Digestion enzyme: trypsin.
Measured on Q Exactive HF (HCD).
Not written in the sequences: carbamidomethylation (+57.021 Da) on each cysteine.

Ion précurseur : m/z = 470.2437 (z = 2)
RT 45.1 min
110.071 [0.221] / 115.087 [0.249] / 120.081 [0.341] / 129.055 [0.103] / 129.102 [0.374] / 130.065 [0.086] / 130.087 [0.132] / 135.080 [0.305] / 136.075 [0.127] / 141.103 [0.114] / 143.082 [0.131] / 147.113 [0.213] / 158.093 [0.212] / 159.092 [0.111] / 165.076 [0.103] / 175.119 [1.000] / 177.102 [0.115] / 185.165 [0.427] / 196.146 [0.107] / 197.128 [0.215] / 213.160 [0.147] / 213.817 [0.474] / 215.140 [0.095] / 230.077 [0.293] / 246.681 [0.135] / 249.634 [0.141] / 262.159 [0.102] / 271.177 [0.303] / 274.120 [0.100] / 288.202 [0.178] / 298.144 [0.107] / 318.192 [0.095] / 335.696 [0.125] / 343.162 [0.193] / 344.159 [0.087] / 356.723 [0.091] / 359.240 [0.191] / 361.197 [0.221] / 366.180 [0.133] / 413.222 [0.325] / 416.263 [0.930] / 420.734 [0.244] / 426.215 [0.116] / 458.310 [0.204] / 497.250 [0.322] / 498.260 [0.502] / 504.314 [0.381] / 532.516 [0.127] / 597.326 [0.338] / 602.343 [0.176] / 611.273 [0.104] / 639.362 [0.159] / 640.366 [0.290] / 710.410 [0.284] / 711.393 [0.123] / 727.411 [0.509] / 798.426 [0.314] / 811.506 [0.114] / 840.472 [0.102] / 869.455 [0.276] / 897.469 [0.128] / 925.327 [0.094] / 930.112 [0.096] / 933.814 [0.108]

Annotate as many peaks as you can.
imm. H at 110.071; y1-NH3 at 158.093; imm. W at 159.092; y1 at 175.119; b2 at 230.077; b3 at 343.162; y2 at 361.197; y6²⁺ at 413.222; y3 at 498.260; y4 at 597.326; y5 at 710.410

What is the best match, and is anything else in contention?
NDLVHWR (near certain)

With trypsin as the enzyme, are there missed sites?
None present.

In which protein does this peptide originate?
Reticulon (rtn3, A0A8M9PNQ3), residues 928 to 934.

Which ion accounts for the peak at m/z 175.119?
At m/z 175.119 the ion is y1, which denotes the last residue (R), charge 1+.

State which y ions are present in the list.
y1, y2, y3, y4, y5 and y6.